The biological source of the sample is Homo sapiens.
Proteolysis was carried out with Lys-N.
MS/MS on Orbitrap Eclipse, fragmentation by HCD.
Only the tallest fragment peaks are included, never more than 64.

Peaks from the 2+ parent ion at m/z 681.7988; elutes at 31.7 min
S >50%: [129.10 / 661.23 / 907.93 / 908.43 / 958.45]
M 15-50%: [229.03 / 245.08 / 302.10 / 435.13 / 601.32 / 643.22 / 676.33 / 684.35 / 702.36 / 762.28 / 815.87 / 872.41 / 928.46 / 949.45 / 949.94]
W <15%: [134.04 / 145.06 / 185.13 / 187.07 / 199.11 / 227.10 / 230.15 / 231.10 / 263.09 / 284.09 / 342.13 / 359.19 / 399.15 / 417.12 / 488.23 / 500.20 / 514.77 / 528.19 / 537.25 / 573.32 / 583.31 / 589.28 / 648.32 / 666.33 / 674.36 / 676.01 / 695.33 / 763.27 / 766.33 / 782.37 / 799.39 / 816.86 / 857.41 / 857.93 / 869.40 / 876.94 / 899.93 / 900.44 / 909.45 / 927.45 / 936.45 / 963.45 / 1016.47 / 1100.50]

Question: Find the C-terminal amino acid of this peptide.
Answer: Aspartate, i.e. D.

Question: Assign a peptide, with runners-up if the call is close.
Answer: KETEITPEDGED
Certainty: 99%
Other possibilities: n/a

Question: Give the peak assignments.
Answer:
134.04 → y1
230.15 → a2
245.08 → y2-H2O
263.09 → y2
302.10 → y3-H2O
342.13 → internal-PED
359.19 → b3
399.15 → internal-PEDG
417.12 → y4-H2O
435.13 → y4
488.23 → b4
528.19 → internal-PEDGE
573.32 → a5
583.31 → b5-H2O
601.32 → b5
643.22 → y6-H2O
661.23 → y6
684.35 → b6-H2O
702.36 → b6
762.28 → y7
928.46 → b8
1100.50 → b10
Probable co-eluting peptide: KTALVERDDFSSGTSSRST [z=3] - y7 695.33, y8 782.37, y9 869.40, y10 1016.47